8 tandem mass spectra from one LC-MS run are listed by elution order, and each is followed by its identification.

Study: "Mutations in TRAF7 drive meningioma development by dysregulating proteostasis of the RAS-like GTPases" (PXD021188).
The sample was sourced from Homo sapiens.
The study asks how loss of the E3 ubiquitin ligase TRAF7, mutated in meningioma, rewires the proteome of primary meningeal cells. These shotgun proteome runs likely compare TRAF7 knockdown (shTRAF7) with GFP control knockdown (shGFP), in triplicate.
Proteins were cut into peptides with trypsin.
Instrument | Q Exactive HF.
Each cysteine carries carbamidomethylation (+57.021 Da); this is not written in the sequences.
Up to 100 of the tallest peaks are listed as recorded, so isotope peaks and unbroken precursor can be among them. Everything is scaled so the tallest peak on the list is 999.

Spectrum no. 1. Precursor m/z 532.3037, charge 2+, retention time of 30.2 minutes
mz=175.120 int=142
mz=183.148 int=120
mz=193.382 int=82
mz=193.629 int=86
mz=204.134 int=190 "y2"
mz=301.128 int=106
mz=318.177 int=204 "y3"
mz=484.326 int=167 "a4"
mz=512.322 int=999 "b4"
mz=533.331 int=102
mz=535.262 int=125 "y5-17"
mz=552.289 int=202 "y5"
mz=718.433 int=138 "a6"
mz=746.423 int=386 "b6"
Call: RILEPHNGK
ID confidence: 90%
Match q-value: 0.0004
Species: Homo sapiens
Order not fixed by the main ion series: R1-E4, P5-H6, G8-K9

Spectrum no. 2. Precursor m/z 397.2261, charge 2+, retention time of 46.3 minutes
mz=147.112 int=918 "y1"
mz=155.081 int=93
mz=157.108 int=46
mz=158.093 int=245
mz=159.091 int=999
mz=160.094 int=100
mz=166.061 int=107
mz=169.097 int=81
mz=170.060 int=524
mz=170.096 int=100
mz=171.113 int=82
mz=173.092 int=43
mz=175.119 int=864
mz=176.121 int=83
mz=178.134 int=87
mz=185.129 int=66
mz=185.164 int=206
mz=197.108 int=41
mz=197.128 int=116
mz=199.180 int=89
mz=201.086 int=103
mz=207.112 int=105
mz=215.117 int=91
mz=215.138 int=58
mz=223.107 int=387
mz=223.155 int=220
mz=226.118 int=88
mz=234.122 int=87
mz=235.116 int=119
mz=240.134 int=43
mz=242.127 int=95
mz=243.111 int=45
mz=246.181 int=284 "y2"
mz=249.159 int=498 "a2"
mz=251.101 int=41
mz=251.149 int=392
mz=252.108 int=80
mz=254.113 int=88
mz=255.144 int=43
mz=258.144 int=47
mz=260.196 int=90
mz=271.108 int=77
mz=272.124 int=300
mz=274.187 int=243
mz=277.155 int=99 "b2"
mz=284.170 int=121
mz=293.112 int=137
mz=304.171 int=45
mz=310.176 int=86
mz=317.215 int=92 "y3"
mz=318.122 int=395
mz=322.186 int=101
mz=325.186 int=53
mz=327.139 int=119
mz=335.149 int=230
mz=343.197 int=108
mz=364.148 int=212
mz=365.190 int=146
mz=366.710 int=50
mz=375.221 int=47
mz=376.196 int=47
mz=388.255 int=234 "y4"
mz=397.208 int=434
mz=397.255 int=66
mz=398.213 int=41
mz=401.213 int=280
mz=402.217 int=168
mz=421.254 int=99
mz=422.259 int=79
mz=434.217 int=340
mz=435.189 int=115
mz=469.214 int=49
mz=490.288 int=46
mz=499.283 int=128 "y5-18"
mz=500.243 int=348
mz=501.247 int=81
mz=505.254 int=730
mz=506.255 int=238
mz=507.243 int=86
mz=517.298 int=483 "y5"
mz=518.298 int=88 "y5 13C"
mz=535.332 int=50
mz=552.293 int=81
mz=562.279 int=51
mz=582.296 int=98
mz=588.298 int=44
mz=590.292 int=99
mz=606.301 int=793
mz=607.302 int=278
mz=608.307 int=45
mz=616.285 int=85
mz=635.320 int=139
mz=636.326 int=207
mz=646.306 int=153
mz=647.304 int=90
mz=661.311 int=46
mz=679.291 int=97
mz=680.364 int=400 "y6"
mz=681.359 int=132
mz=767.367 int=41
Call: LYEAAVK
ID confidence: 99%
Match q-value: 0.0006
Species: Homo sapiens
Order not fixed by the main ion series: none

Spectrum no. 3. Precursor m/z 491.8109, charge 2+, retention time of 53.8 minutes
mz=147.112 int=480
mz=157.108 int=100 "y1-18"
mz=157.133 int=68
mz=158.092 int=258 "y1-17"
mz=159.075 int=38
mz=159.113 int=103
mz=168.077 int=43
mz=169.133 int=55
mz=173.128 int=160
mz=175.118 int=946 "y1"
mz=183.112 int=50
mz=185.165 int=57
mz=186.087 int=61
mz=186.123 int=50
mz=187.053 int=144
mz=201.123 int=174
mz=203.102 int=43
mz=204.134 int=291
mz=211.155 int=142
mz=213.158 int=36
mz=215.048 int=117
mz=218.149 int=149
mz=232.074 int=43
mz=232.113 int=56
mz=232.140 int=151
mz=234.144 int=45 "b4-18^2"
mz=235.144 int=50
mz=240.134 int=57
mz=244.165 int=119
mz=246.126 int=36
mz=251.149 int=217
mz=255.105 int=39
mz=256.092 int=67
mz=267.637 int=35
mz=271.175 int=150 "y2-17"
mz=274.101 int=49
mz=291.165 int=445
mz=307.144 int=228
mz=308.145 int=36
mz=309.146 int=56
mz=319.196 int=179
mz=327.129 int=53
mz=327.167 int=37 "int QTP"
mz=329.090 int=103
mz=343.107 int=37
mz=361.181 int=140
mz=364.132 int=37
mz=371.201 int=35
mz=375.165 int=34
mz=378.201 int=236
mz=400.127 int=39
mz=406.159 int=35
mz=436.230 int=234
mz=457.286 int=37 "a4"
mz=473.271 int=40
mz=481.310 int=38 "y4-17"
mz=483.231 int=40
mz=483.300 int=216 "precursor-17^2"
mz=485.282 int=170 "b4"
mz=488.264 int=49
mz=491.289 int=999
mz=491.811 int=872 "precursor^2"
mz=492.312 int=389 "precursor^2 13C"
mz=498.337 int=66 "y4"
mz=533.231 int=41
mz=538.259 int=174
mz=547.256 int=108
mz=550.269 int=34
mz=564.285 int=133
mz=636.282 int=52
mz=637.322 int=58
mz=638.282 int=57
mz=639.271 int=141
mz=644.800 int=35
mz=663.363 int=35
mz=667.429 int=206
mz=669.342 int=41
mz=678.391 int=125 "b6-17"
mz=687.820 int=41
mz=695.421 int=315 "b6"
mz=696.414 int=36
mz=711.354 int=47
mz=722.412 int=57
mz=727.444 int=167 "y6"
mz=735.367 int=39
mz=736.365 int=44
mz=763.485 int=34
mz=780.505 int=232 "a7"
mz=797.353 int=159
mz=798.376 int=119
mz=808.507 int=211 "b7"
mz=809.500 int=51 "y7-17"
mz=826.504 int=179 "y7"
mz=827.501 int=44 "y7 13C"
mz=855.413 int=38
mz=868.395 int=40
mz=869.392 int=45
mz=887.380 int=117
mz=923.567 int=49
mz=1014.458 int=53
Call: RVQTPLLR
ID confidence: 98%
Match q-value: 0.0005
Species: Homo sapiens
Order not fixed by the main ion series: Q3-T4, P5-L6

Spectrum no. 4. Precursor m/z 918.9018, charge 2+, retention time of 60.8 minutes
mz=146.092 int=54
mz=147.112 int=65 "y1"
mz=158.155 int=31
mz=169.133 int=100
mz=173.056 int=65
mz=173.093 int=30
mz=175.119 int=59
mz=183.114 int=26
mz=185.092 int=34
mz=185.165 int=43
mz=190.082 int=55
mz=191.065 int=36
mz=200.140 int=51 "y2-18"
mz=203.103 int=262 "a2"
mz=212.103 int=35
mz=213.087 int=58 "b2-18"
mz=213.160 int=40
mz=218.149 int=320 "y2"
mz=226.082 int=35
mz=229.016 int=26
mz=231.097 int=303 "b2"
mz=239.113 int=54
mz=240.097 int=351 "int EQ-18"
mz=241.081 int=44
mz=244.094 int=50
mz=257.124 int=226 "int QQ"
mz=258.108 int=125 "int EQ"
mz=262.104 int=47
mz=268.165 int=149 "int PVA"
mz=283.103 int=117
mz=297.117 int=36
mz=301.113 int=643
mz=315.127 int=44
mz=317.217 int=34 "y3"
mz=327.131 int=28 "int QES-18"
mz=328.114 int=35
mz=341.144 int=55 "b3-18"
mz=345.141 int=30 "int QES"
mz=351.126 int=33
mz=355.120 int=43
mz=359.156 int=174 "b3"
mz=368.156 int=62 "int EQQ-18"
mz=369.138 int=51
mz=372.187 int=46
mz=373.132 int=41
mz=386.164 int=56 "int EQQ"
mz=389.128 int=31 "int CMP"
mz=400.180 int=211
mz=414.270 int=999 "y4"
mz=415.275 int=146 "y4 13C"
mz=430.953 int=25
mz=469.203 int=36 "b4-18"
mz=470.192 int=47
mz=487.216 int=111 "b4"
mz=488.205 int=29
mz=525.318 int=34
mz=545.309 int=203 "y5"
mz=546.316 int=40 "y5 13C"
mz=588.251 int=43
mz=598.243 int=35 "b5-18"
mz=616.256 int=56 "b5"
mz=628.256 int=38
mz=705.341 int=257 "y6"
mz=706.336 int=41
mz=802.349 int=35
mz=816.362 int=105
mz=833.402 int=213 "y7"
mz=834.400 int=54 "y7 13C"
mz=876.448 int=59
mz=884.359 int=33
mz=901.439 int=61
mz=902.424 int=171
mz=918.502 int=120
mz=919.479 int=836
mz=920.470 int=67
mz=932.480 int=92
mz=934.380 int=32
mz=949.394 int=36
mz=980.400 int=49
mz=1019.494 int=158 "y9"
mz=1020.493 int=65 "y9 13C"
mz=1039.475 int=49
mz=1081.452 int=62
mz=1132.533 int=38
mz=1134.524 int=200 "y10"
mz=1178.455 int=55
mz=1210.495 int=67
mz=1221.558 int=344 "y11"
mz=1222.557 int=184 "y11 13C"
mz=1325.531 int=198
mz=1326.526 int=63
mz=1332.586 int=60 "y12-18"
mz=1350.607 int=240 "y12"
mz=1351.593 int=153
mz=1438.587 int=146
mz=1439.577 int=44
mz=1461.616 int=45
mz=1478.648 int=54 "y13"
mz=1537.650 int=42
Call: TEQQESDSVQCMPVAK
ID confidence: 90%
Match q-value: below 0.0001
Species: Homo sapiens
Order not fixed by the main ion series: T1-E2, S8-V9

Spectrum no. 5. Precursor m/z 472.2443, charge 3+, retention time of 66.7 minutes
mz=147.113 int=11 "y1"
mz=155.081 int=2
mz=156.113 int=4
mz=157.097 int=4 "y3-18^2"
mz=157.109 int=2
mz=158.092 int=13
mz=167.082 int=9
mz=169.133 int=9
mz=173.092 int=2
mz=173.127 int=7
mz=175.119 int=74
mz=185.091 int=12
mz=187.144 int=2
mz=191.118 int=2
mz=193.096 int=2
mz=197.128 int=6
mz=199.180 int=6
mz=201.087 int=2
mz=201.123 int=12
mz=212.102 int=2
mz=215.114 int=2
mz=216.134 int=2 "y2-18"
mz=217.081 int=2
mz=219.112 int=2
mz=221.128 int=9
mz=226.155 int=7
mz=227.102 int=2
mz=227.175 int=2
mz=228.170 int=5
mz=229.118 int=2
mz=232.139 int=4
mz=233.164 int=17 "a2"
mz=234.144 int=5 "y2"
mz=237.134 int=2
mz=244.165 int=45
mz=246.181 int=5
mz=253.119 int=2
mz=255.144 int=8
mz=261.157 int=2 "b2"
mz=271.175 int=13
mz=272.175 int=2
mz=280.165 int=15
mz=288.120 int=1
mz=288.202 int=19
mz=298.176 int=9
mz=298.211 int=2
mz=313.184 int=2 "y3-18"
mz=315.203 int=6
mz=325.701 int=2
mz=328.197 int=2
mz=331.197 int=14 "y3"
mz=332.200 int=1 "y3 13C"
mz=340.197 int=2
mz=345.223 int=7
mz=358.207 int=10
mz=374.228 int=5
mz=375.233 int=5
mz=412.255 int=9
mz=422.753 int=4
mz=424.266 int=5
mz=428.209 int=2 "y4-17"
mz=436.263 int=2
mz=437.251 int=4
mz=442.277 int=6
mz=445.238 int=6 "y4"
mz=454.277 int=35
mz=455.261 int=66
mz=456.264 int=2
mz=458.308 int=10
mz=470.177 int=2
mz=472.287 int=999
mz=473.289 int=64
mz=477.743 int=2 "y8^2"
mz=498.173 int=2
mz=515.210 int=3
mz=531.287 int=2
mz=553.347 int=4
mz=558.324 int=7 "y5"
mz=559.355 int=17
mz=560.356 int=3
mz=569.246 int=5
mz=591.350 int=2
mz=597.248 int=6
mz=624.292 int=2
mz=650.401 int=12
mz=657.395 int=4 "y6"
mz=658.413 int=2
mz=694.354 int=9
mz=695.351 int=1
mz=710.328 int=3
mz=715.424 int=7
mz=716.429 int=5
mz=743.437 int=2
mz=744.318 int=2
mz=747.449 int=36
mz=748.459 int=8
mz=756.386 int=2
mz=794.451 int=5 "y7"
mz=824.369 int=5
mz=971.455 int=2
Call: LFAECHVINPSK
ID confidence: 90%
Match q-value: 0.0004
Species: Homo sapiens
Order not fixed by the main ion series: L1-F2, A3-E4

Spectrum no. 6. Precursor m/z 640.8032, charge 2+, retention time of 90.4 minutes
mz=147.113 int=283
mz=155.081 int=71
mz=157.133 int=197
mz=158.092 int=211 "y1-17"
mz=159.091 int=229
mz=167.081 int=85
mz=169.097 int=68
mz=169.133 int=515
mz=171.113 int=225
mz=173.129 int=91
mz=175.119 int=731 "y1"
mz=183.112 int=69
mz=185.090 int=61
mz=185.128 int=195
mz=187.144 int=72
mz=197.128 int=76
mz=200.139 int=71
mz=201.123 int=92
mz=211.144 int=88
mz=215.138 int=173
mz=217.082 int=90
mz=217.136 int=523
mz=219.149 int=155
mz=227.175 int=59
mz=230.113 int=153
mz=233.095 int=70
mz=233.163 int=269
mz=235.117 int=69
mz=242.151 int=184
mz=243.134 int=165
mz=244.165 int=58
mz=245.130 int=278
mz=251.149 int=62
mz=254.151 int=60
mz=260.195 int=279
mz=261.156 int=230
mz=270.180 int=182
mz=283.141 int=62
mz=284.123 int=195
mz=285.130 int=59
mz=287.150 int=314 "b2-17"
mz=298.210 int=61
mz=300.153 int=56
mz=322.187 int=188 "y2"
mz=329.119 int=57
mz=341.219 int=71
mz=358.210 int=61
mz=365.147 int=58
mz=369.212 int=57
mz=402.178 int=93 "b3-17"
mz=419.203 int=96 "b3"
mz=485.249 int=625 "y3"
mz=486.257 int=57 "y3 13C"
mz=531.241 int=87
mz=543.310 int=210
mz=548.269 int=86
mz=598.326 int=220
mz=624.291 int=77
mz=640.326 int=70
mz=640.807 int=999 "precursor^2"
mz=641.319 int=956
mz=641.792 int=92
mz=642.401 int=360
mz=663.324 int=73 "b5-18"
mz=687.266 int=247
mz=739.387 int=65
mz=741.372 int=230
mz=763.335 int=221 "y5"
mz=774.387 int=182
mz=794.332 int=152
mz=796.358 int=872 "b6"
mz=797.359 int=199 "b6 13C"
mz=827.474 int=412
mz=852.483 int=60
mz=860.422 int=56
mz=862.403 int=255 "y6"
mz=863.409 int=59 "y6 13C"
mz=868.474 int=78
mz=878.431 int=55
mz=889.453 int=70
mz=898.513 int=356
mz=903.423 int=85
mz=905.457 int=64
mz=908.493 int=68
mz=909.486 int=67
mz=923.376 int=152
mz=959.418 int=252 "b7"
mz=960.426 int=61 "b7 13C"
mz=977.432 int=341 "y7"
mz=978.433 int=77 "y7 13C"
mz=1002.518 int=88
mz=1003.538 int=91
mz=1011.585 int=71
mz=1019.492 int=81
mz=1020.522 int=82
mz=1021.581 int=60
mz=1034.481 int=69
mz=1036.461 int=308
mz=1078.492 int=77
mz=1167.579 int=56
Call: FRDVYDYFR
ID confidence: 99%
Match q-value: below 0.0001
Species: Homo sapiens
Order not fixed by the main ion series: F1-R2, Y5-D6

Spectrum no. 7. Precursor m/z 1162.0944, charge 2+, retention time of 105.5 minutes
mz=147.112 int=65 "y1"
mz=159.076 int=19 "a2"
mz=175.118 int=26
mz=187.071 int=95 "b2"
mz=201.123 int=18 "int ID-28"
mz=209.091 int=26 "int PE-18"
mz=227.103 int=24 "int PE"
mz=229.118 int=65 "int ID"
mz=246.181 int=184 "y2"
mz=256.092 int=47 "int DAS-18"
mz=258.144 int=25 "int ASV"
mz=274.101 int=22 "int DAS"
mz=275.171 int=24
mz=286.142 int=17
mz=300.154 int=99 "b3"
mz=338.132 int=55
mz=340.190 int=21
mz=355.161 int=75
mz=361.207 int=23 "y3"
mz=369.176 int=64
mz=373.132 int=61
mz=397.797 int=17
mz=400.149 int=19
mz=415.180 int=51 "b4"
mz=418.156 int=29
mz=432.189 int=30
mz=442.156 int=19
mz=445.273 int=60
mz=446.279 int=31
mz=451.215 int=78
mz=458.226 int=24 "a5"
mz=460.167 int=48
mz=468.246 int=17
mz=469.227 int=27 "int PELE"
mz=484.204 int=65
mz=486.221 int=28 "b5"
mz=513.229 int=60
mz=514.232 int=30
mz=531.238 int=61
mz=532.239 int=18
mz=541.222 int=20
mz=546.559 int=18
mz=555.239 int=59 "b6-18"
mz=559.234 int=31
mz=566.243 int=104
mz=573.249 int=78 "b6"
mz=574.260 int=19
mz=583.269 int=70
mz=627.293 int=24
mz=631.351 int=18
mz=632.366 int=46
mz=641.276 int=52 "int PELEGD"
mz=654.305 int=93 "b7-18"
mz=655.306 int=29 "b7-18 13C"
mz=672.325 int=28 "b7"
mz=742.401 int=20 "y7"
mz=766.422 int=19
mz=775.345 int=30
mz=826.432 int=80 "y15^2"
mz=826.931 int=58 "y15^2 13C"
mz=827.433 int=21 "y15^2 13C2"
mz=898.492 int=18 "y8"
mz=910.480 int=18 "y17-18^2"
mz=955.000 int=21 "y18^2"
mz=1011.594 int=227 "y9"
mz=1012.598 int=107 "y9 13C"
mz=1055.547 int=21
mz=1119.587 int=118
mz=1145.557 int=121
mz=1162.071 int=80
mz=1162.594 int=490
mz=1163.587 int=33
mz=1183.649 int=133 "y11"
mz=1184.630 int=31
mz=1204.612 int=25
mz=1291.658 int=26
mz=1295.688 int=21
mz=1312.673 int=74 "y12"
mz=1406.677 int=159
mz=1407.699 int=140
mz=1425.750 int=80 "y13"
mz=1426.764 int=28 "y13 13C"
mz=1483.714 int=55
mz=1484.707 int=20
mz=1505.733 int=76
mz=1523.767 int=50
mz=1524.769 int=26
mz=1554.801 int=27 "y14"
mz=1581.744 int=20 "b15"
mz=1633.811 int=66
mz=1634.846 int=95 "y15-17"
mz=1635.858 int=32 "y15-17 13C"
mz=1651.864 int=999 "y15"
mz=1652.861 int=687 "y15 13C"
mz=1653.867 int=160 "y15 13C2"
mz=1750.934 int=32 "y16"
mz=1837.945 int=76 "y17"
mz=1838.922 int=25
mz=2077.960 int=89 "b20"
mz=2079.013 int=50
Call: GEIDASVPELEGDLRGPQVDVK
ID confidence: 99%
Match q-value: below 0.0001
Species: Homo sapiens
Order not fixed by the main ion series: G1-E2, G12-D13, G16-V19

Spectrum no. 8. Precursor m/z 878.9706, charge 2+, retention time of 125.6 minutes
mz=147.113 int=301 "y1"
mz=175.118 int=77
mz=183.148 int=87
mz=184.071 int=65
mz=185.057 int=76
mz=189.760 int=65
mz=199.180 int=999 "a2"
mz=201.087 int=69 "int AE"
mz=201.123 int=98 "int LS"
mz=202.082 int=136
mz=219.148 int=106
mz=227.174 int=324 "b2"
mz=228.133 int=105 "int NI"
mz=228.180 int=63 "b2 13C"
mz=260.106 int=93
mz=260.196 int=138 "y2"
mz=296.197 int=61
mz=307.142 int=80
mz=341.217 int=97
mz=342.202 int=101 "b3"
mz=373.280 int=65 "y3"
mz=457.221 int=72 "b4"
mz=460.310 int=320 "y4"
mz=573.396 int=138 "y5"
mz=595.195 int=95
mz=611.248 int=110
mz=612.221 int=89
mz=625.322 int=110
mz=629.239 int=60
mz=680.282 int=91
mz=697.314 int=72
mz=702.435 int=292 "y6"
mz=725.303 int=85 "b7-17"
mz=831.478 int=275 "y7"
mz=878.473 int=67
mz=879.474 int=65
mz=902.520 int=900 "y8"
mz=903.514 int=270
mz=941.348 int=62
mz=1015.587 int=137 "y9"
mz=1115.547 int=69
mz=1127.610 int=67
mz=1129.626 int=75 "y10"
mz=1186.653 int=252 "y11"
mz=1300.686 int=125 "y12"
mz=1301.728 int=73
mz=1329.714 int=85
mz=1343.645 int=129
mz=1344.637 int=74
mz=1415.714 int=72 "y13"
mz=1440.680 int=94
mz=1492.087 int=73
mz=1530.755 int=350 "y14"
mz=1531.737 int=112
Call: LLDDNGNIAEELSILK
ID confidence: 99%
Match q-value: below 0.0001
Species: Homo sapiens
Order not fixed by the main ion series: none